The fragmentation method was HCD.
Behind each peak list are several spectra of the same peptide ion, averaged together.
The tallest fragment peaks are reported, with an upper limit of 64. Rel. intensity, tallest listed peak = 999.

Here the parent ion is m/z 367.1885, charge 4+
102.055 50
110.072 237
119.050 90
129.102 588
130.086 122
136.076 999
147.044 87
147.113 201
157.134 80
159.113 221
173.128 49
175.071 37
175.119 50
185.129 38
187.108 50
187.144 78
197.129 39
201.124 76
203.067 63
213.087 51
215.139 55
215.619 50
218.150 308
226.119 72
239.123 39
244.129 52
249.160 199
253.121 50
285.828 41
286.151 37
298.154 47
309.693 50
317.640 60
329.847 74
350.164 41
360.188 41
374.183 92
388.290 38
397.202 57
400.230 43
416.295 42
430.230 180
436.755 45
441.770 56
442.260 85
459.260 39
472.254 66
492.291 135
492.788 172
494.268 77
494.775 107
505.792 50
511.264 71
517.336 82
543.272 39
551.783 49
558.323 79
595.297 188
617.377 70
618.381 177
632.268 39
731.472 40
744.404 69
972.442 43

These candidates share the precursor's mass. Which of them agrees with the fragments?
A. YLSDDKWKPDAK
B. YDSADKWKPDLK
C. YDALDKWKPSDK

(A)
b and y ions with a match: 12 for A, 1 for B and 1 for C.

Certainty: near certain, 99%
Peak annotations:
  129.102 y1-H2O+
  130.086 y1-NH3+
  136.076 Imm-Y
  147.113 y1+
  175.071 SD-CO internal
  201.124 y2-NH3+
  203.067 SD internal
  213.087 PD internal
  215.619 y4++
  218.150 y2+
  244.129 DK internal
  249.160 a2+
  298.154 y10++++
  329.847 y8+++
  397.202 y10+++
  430.230 y4+
  436.755 y7++
  494.268 y8++
  543.272 y9-NH3++
  551.783 y9++
  558.323 y5+
  595.297 y10++
  744.404 y6+